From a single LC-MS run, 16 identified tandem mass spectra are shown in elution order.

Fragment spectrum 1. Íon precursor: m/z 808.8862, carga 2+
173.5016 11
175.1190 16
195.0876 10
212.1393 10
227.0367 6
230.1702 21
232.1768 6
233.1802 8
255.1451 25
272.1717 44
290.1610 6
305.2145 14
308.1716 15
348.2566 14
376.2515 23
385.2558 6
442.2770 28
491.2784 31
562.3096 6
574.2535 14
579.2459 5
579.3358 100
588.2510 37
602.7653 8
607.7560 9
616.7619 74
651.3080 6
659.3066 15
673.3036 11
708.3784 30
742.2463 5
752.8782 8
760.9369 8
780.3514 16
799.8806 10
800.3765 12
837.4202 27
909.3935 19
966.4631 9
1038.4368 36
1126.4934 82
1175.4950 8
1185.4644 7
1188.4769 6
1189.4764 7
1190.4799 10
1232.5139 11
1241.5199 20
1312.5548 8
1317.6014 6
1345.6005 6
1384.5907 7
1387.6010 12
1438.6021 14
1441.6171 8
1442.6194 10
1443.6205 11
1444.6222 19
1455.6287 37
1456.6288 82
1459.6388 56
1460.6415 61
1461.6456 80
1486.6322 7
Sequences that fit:
  [TMTpro]-ADC[Carbamidomethyl]EEEHGIPR - 99%
Matched intensity: 57%
Residues whose order the peaks leave open: none
Fragment matches:
175.1190  y1+
272.1717  y2+
385.2558  y3+
442.2770  y4+
579.3358  y5+
708.3784  y6+
837.4202  y7+
966.4631  y8+
1126.4934  y9+
1241.5199  y10+
376.2515  b1+
491.2784  b2+
651.3080  b3+
780.3514  b4+
909.3935  b5+
1038.4368  b6+
1175.4950  b7+
588.2510  b7++
1232.5139  b8+
616.7619  b8++
1345.6005  b9+
673.3036  b9++
255.1451  y2-NH3+
562.3096  y5-NH3+
579.2459  b7-H2O++
607.7560  b8-H2O++
348.2566  a1+
1317.6014  a9+
799.8806  precursor-H2O++
800.3765  precursor-NH3++
195.0876  int. HG
308.1716  int. HGI
305.2145  intact tag

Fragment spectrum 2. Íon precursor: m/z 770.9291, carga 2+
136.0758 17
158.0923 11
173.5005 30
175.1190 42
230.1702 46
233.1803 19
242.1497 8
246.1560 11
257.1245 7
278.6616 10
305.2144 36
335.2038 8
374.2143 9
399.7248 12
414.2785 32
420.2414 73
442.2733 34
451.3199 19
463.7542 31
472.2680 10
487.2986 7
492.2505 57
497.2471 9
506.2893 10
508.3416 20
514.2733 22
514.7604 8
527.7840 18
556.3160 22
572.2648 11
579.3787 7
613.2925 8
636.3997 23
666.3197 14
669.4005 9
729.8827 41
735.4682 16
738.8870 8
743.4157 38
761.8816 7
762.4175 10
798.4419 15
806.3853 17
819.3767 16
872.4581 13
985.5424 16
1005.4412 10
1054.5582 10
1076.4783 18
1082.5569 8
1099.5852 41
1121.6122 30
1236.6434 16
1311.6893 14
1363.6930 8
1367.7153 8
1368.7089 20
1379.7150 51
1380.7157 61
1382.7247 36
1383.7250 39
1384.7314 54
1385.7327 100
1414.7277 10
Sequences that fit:
  [TMTpro]-DPSSDVGAGK[TMTpro] - 90%
Matched intensity: 17%
Residues whose order the peaks leave open: P2-D5
Fragment matches:
451.3199  y1+
508.3416  y2+
579.3787  y3+
636.3997  y4+
735.4682  y5+
1121.6122  y9+
420.2414  b1+
806.3853  b5+
762.4175  precursor-NH3++
305.2144  intact tag

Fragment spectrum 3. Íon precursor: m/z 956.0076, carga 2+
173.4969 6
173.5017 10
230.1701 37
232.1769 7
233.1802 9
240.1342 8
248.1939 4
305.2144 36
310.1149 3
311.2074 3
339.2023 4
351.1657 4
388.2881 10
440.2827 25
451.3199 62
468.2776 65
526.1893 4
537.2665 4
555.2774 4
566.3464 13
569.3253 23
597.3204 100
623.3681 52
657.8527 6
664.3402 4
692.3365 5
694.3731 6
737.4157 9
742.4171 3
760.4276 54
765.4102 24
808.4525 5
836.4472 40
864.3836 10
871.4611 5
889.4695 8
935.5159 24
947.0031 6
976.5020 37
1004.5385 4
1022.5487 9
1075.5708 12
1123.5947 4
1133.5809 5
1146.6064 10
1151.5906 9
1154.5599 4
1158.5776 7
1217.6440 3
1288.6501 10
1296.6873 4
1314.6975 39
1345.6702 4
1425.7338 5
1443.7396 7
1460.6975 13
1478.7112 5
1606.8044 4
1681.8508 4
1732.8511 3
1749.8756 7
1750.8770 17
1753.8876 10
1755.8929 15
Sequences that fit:
  [TMTpro]-YEPAAVSEHGDK[TMTpro] - 99%
Matched intensity: 80%
Residues whose order the peaks leave open: none
Fragment matches:
451.3199  y1+
566.3464  y2+
623.3681  y3+
760.4276  y4+
889.4695  y5+
976.5020  y6+
1075.5708  y7+
1146.6064  y8+
1217.6440  y9+
1314.6975  y10+
657.8527  y10++
1443.7396  y11+
468.2776  b1+
597.3204  b2+
694.3731  b3+
765.4102  b4+
836.4472  b5+
935.5159  b6+
1022.5487  b7+
1151.5906  b8+
1288.6501  b9+
1345.6702  b10+
1460.6975  b11+
742.4171  y4-H2O+
871.4611  y5-H2O+
1296.6873  y10-H2O+
1425.7338  y11-H2O+
1004.5385  b7-H2O+
1133.5809  b8-H2O+
664.3402  b10-H2O++
440.2827  a1+
569.3253  a2+
737.4157  a4+
808.4525  a5+
1123.5947  a8+
947.0031  precursor-H2O++
240.1342  int. PAA
310.1149  int. HGD
339.2023  int. PAAV
555.2774  int. PAAVSE
305.2144  intact tag

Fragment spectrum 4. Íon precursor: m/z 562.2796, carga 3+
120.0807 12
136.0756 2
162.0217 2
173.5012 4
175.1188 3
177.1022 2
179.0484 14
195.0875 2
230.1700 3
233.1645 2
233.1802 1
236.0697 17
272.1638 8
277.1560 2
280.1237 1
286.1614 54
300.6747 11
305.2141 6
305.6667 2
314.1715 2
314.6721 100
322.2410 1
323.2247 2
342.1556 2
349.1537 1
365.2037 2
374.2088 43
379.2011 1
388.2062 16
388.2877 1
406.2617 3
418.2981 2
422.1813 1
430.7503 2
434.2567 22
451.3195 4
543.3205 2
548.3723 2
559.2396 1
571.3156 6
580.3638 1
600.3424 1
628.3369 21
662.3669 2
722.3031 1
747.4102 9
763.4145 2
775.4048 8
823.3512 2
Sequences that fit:
  [TMTpro]-LEDTVTYHC[Carbamidomethyl]SR - 90%
Matched intensity: 6%
Residues whose order the peaks leave open: E2-D3, C9-S10
Fragment matches:
175.1188  y1+
422.1813  y3+
559.2396  y4+
280.1237  y4++
722.3031  y5+
823.3512  y6+
418.2981  b1+
662.3669  b3+
763.4145  b4+
136.0756  Imm-Y
305.2141  intact tag

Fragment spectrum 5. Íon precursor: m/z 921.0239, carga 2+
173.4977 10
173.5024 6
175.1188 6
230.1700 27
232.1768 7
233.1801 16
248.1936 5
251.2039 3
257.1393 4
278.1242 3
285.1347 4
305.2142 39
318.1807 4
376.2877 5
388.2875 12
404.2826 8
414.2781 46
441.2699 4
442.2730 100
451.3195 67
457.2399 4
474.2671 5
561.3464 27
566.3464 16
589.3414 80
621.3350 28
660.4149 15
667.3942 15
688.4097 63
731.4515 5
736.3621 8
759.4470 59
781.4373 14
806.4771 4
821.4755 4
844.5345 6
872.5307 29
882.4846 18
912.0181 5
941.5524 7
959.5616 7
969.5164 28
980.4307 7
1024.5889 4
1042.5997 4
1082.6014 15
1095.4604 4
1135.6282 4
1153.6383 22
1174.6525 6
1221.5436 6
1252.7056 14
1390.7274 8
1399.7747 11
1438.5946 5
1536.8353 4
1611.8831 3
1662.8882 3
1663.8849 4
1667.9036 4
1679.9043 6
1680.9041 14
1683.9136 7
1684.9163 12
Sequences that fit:
  [TMTpro]-HFVALSTNTDK[TMTpro] - 99%
Matched intensity: 74%
Residues whose order the peaks leave open: none
Fragment matches:
451.3195  y1+
566.3464  y2+
667.3942  y3+
781.4373  y4+
882.4846  y5+
969.5164  y6+
1082.6014  y7+
1153.6383  y8+
1252.7056  y9+
1399.7747  y10+
442.2730  b1+
589.3414  b2+
688.4097  b3+
759.4470  b4+
872.5307  b5+
959.5616  b6+
1174.6525  b8+
1390.7274  b10+
1135.6282  y8-H2O+
941.5524  b6-H2O+
1042.5997  b7-H2O+
414.2781  a1+
561.3464  a2+
660.4149  a3+
731.4515  a4+
844.5345  a5+
912.0181  precursor-H2O++
318.1807  int. FVA
305.2142  intact tag
Likely co-fragmented peptide: [TMTpro]-VVEDDEDDFPTTR/2 at m/z 921.44, with y1+ 175.1188, y4+ 474.2671, y5+ 621.3350, y6+ 736.3621, y8+ 980.4307, y9+ 1095.4604, b8+ 1221.5436, y12+ 1438.5946

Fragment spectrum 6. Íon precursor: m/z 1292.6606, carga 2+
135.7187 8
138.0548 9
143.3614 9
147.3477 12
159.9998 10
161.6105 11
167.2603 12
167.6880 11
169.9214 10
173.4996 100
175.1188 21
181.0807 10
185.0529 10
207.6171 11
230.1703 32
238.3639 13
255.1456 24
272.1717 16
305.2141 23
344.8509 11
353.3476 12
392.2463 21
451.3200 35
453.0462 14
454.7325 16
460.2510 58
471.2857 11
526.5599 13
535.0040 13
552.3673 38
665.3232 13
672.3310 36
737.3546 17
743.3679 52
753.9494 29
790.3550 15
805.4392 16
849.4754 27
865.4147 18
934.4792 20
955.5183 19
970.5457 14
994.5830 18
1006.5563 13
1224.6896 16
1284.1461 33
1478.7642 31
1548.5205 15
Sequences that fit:
  [TMTpro]-SGC[Carbamidomethyl]QQAASEHGLVVIAPDTSPR - 90%
Matched intensity: 36%
Residues whose order the peaks leave open: G2-Q4, A6-H10, G11-V13, V14-I15, P17-D18, T19-S20
Fragment matches:
175.1188  y1+
272.1717  y2+
460.2510  y4+
672.3310  y6+
743.3679  y7+
955.5183  y9+
1224.6896  y12+
392.2463  b1+
737.3546  b4+
865.4147  b5+
255.1456  y2-NH3+
1284.1461  precursor-NH3++
305.2141  intact tag

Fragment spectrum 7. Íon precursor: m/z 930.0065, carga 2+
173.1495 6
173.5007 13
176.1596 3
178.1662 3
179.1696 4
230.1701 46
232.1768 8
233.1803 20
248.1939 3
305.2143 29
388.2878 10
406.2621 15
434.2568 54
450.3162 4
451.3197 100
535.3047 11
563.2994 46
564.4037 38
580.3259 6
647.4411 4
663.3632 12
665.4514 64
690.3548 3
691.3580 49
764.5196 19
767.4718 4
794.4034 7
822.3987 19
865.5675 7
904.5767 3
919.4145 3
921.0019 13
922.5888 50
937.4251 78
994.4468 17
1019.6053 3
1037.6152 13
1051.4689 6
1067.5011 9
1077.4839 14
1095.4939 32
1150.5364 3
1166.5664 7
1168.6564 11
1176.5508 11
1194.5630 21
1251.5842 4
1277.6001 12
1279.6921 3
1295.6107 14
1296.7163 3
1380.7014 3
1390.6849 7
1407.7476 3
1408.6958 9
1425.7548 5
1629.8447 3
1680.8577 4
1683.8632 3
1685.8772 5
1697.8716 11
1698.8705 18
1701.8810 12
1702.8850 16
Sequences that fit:
  [TMTpro]-EEQMDGTVTLK[TMTpro] - 99%
Matched intensity: 79%
Residues whose order the peaks leave open: none
Fragment matches:
451.3197  y1+
564.4037  y2+
665.4514  y3+
764.5196  y4+
865.5675  y5+
922.5888  y6+
1037.6152  y7+
1168.6564  y8+
1296.7163  y9+
1425.7548  y10+
434.2568  b1+
563.2994  b2+
691.3580  b3+
822.3987  b4+
937.4251  b5+
994.4468  b6+
1095.4939  b7+
1194.5630  b8+
1295.6107  b9+
1408.6958  b10+
647.4411  y3-H2O+
904.5767  y6-H2O+
1019.6053  y7-H2O+
1279.6921  y9-NH3+
1407.7476  y10-H2O+
919.4145  b5-H2O+
1077.4839  b7-H2O+
1176.5508  b8-H2O+
1277.6001  b9-H2O+
1390.6849  b10-H2O+
406.2621  a1+
535.3047  a2+
663.3632  a3+
794.4034  a4+
1067.5011  a7+
1166.5664  a8+
1380.7014  a10+
921.0019  precursor-H2O++
305.2143  intact tag

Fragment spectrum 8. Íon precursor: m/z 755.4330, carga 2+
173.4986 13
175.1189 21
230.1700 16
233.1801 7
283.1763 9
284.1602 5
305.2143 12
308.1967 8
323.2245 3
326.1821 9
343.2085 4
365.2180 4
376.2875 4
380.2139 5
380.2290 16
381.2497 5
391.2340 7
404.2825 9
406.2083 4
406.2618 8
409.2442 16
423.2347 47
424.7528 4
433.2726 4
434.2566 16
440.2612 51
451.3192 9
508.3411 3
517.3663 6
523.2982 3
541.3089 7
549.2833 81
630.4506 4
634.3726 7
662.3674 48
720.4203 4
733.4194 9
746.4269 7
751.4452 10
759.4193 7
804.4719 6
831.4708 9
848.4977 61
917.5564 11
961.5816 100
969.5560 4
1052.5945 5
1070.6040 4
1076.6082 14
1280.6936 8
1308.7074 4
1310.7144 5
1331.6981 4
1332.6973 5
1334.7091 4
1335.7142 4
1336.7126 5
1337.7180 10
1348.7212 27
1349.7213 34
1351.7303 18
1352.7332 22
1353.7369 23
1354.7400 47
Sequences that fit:
  [TMTpro]-EDLPPLTPPAR - 99%
Matched intensity: 60%
Residues whose order the peaks leave open: P5-L6, P9-A10
Fragment matches:
175.1189  y1+
343.2085  y3+
440.2612  y4+
541.3089  y5+
751.4452  y7+
848.4977  y8+
424.7528  y8++
961.5816  y9+
1076.6082  y10+
434.2566  b1+
549.2833  b2+
662.3674  b3+
759.4193  b4+
969.5560  b6+
1070.6040  b7+
326.1821  y3-NH3+
423.2347  y4-NH3+
523.2982  y5-H2O+
831.4708  y8-NH3+
1052.5945  b7-H2O+
406.2618  a1+
634.3726  a3+
746.4269  precursor-H2O++
308.1967  int. LPP
409.2442  int. PPLT
305.2143  intact tag

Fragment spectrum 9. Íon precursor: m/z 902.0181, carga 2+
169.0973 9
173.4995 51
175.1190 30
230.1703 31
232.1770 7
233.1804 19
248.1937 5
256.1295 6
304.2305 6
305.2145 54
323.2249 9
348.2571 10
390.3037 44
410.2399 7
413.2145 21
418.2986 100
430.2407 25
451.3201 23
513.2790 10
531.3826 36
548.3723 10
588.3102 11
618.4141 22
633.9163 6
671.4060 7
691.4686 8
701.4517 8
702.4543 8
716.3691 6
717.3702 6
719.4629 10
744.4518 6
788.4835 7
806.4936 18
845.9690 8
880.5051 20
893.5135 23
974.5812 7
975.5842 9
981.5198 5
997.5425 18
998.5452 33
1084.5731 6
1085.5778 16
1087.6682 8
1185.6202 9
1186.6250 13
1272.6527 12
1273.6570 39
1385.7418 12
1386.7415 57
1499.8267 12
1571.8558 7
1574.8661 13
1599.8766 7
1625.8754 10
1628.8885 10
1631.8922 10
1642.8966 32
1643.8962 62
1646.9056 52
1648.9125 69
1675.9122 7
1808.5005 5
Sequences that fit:
  [TMTpro]-LLSTSPALQGTPASR - 99%
Matched intensity: 42%
Residues whose order the peaks leave open: P6-A7, G10-T11, P12-S14
Fragment matches:
175.1190  y1+
430.2407  y4+
588.3102  y6+
716.3691  y7+
997.5425  y10+
1084.5731  y11+
1185.6202  y12+
1272.6527  y13+
1385.7418  y14+
418.2986  b1+
531.3826  b2+
618.4141  b3+
719.4629  b4+
806.4936  b5+
974.5812  b7+
1087.6682  b8+
413.2145  y4-NH3+
513.2790  y5-H2O+
701.4517  b4-H2O+
788.4835  b5-H2O+
390.3037  a1+
691.4686  a4+
893.5135  precursor-NH3++
256.1295  int. SPA
410.2399  int. PALQ
305.2145  intact tag

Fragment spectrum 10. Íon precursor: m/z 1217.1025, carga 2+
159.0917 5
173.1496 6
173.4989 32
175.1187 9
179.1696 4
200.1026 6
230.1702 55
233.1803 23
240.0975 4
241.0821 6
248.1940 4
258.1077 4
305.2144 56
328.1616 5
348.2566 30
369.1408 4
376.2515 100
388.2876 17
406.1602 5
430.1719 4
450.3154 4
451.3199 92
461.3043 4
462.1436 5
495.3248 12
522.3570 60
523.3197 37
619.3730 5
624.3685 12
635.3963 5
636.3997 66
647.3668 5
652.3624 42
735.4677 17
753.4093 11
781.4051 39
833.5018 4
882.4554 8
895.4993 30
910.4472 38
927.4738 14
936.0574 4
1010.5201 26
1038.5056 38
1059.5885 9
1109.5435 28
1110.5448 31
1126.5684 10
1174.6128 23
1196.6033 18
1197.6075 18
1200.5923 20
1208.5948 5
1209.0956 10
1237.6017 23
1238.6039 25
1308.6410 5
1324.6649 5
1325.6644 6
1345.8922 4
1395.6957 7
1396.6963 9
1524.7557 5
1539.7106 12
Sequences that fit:
  [TMTpro]-AFEEEQAQWDC[Carbamidomethyl]VNAK[TMTpro] - 99%
Matched intensity: 77%
Residues whose order the peaks leave open: none
Fragment matches:
451.3199  y1+
522.3570  y2+
636.3997  y3+
735.4677  y4+
895.4993  y5+
1010.5201  y6+
1196.6033  y7+
1324.6649  y8+
1395.6957  y9+
376.2515  b1+
523.3197  b2+
652.3624  b3+
781.4051  b4+
910.4472  b5+
1038.5056  b6+
1109.5435  b7+
1237.6017  b8+
619.3730  y3-NH3+
348.2566  a1+
495.3248  a2+
624.3685  a3+
753.4093  a4+
882.4554  a5+
1208.5948  precursor-NH3++
200.1026  int. QA
240.0975  int. EQ-H2O
258.1077  int. EQ
328.1616  int. QAQ
406.1602  int. FEE
430.1719  int. QWD
462.1436  int. WDC[Carbamidomethyl]
159.0917  Imm-W
305.2144  intact tag
1110.5448  b7+ isotope
1197.6075  y7+ isotope
1209.0956  precursor-NH3++ isotope
1238.6039  b8+ isotope
1325.6644  y8+ isotope
1396.6963  y9+ isotope

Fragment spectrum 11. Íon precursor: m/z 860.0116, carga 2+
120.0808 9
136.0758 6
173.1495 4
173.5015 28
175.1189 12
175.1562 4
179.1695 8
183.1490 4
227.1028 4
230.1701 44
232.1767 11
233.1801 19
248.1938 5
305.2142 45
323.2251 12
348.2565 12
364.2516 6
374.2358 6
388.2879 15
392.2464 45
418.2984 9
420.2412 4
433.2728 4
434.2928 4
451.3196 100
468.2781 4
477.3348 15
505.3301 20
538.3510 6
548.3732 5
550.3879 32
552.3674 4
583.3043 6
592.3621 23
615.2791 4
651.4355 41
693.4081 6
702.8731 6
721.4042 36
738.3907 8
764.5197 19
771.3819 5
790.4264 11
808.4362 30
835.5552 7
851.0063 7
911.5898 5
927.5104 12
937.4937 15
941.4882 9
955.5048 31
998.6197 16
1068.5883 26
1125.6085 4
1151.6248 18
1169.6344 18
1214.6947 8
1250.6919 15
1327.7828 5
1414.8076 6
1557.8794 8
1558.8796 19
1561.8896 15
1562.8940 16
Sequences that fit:
  [TMTpro]-SISESFLTVK[TMTpro] - 99%
Matched intensity: 64%
Residues whose order the peaks leave open: none
Fragment matches:
451.3196  y1+
550.3879  y2+
651.4355  y3+
764.5197  y4+
911.5898  y5+
998.6197  y6+
1214.6947  y8+
1327.7828  y9+
392.2464  b1+
505.3301  b2+
592.3621  b3+
721.4042  b4+
808.4362  b5+
955.5048  b6+
1068.5883  b7+
1169.6344  b8+
434.2928  y1-NH3+
790.4264  b5-H2O+
937.4937  b6-H2O+
1151.6248  b8-H2O+
1250.6919  b9-H2O+
364.2516  a1+
477.3348  a2+
693.4081  a4+
927.5104  a6+
851.0063  precursor-H2O++
120.0808  Imm-F
305.2142  intact tag

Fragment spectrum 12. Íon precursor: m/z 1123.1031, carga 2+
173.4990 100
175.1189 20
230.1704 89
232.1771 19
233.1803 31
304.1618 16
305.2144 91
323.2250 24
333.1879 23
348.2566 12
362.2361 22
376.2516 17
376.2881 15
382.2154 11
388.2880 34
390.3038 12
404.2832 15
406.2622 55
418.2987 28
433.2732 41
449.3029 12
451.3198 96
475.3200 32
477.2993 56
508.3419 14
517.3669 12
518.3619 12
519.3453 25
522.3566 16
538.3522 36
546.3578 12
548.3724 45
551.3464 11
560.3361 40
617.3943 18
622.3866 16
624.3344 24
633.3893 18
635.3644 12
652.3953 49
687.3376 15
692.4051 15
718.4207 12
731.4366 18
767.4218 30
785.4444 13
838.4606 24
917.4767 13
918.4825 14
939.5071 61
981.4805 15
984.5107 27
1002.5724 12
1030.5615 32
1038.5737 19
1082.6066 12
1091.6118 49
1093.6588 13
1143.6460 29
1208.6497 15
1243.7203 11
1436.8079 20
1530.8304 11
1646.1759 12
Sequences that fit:
  [TMTpro]-TAM[Oxidation]WGNLLVTADNSK[TMTpro] - 90%
Matched intensity: 41%
Residues whose order the peaks leave open: W4-N6
Fragment matches:
451.3198  y1+
538.3522  y2+
652.3953  y3+
767.4218  y4+
838.4606  y5+
939.5071  y6+
1038.5737  y7+
406.2622  b1+
477.2993  b2+
624.3344  b3+
981.4805  b6+
635.3644  y3-NH3+
560.3361  b3-CH4SO+
917.4767  b6-CH4SO+
1030.5615  b7-CH4SO+
1143.6460  b8-CH4SO+
449.3029  a2+
305.2144  intact tag
918.4825  b6-CH4SO+ isotope

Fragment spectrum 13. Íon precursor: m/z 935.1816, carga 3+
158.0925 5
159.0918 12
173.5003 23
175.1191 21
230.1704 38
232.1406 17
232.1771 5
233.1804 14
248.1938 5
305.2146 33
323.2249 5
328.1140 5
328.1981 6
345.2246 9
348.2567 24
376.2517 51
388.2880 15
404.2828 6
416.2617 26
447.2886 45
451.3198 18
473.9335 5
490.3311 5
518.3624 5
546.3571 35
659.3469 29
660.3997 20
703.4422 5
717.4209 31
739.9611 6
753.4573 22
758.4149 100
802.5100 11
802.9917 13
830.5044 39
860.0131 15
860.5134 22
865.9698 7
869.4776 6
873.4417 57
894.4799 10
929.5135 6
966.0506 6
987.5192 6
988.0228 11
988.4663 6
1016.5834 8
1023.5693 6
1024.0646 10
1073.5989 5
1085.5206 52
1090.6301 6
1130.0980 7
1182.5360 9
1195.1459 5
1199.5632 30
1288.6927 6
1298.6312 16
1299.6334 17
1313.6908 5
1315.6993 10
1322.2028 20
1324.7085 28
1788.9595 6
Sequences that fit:
  [TMTpro]-AAVNGLWGK[TMTpro]VNPDDVGGEALGR - 99%
Matched intensity: 78%
Residues whose order the peaks leave open: G16-E18
Fragment matches:
175.1191  y1+
232.1406  y2+
345.2246  y3+
416.2617  y4+
659.3469  y7+
758.4149  y8+
873.4417  y9+
988.4663  y10+
1085.5206  y11+
1199.5632  y12+
1298.6312  y13+
865.9698  y14++
894.4799  y15++
987.5192  y16++
376.2517  b1+
447.2886  b2+
546.3571  b3+
660.3997  b4+
717.4209  b5+
830.5044  b6+
1016.5834  b7+
1073.5989  b8+
753.4573  b9++
802.9917  b10++
860.0131  b11++
966.0506  b13++
1023.5693  b14++
158.0925  y1-NH3+
328.1981  y3-NH3+
1182.5360  y12-NH3+
348.2567  a1+
518.3624  a3+
802.5100  a6+
929.5135  precursor-NH3+++
328.1140  int. PDD
490.3311  int. GK[TMTpro]
703.4422  int. GK[TMTpro]VN
159.0918  Imm-W
305.2146  intact tag
860.5134  b11++ isotope
988.0228  y16++ isotope
1024.0646  b14++ isotope
1299.6334  y13+ isotope

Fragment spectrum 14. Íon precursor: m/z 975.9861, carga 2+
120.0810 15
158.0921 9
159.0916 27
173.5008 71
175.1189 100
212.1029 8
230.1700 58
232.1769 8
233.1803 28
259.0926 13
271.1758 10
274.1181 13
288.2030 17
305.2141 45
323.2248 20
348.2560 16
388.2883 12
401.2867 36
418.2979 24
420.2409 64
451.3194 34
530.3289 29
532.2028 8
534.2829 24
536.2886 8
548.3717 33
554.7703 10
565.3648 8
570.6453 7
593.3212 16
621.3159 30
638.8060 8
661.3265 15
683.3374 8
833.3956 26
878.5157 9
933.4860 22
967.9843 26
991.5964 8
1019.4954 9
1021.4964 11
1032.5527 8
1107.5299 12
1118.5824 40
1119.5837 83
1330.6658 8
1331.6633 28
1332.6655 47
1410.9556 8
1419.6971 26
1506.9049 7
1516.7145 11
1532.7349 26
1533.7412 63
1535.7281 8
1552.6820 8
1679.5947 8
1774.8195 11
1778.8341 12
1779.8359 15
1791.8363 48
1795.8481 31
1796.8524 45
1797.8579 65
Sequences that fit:
  [TMTpro]-DNSPDSVSWEELLR - 99%
Matched intensity: 32%
Residues whose order the peaks leave open: P4-D5, S6-V7, S8-E10
Fragment matches:
175.1189  y1+
288.2030  y2+
401.2867  y3+
530.3289  y4+
1118.5824  y9+
1330.6658  y11+
420.2409  b1+
534.2829  b2+
621.3159  b3+
833.3956  b5+
1019.4954  b7+
158.0921  y1-NH3+
271.1758  y2-NH3+
593.3212  a3+
532.2028  int. SWEE
159.0916  Imm-W
305.2141  intact tag

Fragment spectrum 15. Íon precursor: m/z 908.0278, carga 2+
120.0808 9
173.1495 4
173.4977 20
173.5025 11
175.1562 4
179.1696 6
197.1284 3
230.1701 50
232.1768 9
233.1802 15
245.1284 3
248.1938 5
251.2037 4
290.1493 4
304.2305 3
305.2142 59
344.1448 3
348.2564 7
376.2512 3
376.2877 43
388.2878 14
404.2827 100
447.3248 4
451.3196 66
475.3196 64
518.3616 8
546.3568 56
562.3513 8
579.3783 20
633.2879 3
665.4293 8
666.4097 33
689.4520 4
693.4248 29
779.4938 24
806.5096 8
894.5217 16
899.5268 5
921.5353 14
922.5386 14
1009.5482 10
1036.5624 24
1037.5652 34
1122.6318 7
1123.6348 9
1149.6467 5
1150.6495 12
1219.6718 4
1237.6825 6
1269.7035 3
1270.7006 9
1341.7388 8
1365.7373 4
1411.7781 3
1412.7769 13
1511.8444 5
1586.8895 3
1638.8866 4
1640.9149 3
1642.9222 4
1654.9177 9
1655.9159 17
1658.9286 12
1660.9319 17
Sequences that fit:
  [TMTpro]-VAAFLDDLSQK[TMTpro] - 99%
Matched intensity: 66%
Residues whose order the peaks leave open: none
Fragment matches:
451.3196  y1+
579.3783  y2+
666.4097  y3+
779.4938  y4+
894.5217  y5+
1009.5482  y6+
1122.6318  y7+
1269.7035  y8+
1411.7781  y10+
404.2827  b1+
475.3196  b2+
546.3568  b3+
693.4248  b4+
806.5096  b5+
921.5353  b6+
1036.5624  b7+
1149.6467  b8+
562.3513  y2-NH3+
376.2877  a1+
447.3248  a2+
518.3616  a3+
665.4293  a4+
290.1493  int. AAF
344.1448  int. LDD
120.0808  Imm-F
305.2142  intact tag
922.5386  b6+ isotope
1123.6348  y7+ isotope

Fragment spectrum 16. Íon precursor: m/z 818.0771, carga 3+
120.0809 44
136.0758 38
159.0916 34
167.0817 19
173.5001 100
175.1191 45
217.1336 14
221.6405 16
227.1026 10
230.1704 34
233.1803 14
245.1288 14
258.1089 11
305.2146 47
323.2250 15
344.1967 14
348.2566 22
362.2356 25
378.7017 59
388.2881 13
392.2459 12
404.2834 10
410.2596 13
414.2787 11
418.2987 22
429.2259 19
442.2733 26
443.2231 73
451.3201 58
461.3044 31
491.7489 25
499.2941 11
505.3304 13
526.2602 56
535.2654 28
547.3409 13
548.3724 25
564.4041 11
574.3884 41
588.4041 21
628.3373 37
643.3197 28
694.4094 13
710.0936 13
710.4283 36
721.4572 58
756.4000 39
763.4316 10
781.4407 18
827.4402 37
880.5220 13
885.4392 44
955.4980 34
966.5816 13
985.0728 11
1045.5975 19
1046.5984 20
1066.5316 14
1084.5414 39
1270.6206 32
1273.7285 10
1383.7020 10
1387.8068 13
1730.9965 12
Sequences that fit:
  [TMTpro]-HGEQEPSLWEQALSYFAR - 98%
Matched intensity: 51%
Residues whose order the peaks leave open: A12-L13, S14-A17
Fragment matches:
175.1191  y1+
643.3197  y5+
827.4402  y7+
955.4980  y8+
1084.5414  y9+
1270.6206  y10+
1383.7020  y11+
442.2733  b1+
221.6405  b1++
499.2941  b2+
628.3373  b3+
756.4000  b4+
378.7017  b4++
885.4392  b5+
443.2231  b5++
491.7489  b6++
535.2654  b7++
1066.5316  y9-H2O+
526.2602  b7-H2O++
414.2787  a1+
227.1026  int. EP
258.1089  int. EQ
120.0809  Imm-F
136.0758  Imm-Y
159.0916  Imm-W
305.2146  intact tag

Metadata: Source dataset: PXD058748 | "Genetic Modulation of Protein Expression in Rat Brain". The sample was obtained from Rattus norvegicus. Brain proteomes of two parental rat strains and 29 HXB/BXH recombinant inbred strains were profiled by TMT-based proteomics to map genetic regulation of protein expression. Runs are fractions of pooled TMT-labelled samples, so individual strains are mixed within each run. Recorded for this sample: material: whole brain. The enzyme used for digestion was trypsin. Instrument: Orbitrap Fusion; fragmentation: HCD.